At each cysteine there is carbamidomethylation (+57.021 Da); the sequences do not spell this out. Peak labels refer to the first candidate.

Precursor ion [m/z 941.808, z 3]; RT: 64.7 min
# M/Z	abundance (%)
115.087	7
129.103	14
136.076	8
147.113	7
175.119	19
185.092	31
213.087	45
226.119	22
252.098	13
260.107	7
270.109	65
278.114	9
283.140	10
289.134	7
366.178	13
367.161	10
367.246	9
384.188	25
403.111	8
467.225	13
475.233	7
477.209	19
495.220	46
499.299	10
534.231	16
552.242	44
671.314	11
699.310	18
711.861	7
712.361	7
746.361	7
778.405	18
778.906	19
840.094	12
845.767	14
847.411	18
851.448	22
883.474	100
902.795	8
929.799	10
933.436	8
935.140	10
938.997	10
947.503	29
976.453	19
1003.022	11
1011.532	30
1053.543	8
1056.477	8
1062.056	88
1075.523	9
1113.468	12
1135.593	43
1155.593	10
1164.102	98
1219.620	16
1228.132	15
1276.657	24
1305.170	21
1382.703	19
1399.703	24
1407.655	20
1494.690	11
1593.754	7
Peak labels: 175.119 is y1, 499.299 is y4, 746.361 is y6, 847.411 is y7, 976.453 is y8, 1075.523 is y9, 1399.703 is y12, 778.405 is y13++, 883.474 is y15++, 947.503 is y16++, 1011.532 is y17++, 1062.056 is y18++, 1135.593 is y19++, 1164.102 is y20++, 1228.132 is y21++, 1276.657 is y22++, 1305.170 is y23++, 938.997 is y16-NH3++, 1003.022 is y17-NH3++, 1053.543 is y18-NH3++, 1155.593 is y20-NH3++, 1219.620 is y21-NH3++, 1407.655 is b13-NH3, 226.119 is PQ internal, 283.140 is GPQ internal, 367.246 is PLR internal, 778.906 is y13++ iso1
ID: [+42.0106]-DGGPQGFTQQPLRPNLVETSCPNIR
Certainty: highly likely
Alternatives: n/a
PTMs: acetylation on the N-terminus
Calculated monoisotopic mass: 2822.3770 Da
Intensity explained: 54%
Protein: Dipeptidyl peptidase 8 (DPP8, Q6V1X1)
Protein positions: 191-215
Species: Homo sapiens

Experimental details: Species of origin: Homo sapiens. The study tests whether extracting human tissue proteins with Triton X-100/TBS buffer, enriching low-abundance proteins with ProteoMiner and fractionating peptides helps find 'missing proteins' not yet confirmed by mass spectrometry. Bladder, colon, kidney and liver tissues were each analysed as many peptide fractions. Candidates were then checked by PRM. Experimental condition: material: bladder tissue; method: LC-MS/MS, Q Exactive HF. Proteins were subjected to digestion with trypsin. Fragmentation was done with HCD.